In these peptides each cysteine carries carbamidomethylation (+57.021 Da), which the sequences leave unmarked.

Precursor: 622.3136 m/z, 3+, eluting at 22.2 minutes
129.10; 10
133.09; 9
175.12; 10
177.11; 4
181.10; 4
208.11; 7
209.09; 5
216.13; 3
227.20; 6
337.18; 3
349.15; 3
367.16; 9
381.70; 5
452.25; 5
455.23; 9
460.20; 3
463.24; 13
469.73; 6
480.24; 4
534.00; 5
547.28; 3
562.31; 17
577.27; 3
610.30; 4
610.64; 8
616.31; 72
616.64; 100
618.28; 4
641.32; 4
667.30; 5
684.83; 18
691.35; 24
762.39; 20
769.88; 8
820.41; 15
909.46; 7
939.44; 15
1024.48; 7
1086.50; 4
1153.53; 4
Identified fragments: 175.12 is y1; 208.11 is b2-18; 209.09 is b2-17; 216.13 is internal SK; 337.18 is y5-18(2+); 367.16 is b4-17; 381.70 is y6(2+); 455.23 is y7(2+); 460.20 is internal SKED; 463.24 is y3; 469.73 is b9-18(2+); 480.24 is b5-17; 547.28 is y14(3+); 562.31 is y4; 577.27 is y9(2+); 616.31 is parent-18(3+); 616.64 is parent-17(3+); 641.32 is y10(2+); 684.83 is y11(2+); 691.35 is y5; 762.39 is y6; 769.88 is y13(2+); 820.41 is y14(2+); 909.46 is y7; 939.44 is b9-17; 1024.48 is y8; 1086.50 is b10-17; 1153.53 is y9
Likeliest peptide: QPTGLSKEDFAEVCKR
Confidence: near certain, 99%
Calculated monoisotopic mass: 1863.9149 Da
Species: Homo sapiens
Neutral mass: 1863.919 Da

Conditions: The sample originates from Homo sapiens. The sample: strain: HEK293T; material: cells. The enzyme used for digestion was trypsin. Fragment ions were generated by HCD.